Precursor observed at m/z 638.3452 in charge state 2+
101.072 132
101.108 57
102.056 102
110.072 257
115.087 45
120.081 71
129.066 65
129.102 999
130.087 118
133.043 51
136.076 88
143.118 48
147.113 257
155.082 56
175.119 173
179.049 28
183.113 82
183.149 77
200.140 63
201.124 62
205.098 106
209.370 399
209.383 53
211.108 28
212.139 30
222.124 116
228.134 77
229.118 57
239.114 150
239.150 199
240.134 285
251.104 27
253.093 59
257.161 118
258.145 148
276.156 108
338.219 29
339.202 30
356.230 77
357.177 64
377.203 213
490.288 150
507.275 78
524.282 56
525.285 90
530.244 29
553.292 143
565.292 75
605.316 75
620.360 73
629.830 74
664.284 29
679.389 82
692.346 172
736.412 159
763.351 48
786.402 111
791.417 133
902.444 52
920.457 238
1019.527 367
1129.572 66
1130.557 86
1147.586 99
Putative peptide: KQVEVSDITEK
Posterior probability: 99%
Calculated monoisotopic mass: 1274.6718 Da
Mass error: +3.2 ppm
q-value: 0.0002
Measured neutral mass: 1274.676 Da
Residues the ladder does not order: none
Annotation: 147.113 y1, 276.156 y2, 377.203 y3, 490.288 y4, 605.316 y5, 692.346 y6, 791.417 y7, 920.457 y8, 1019.527 y9, 1147.586 y10, 257.161 b2, 356.230 b3, 786.402 b7, 1129.572 b10, 565.292 b10^2, 129.102 y1-H2O, 130.087 y1-NH3, 258.145 y2-H2O, 902.444 y8-H2O, 1130.557 y10-NH3, 239.150 b2-H2O, 240.134 b2-NH3, 338.219 b3-H2O, 339.202 b3-NH3, 101.108 a1, 629.830 precursor-NH3^2, 200.140 internal-QV-CO, 201.124 internal-VE-CO, 211.108 internal-VE-H2O, 228.134 internal-QV, 229.118 internal-VE, 357.177 internal-QVE, 101.072 Imm-Q, 102.056 Imm-E

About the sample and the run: The sample is from Macrostomum lignano. The sample: strain: DV1; material: tail tissue; extract: deglycosylated. The protein sample was treated with trypsin for digestion. The peptide ions were fragmented by HCD; the mass spectrometer was Q Exactive.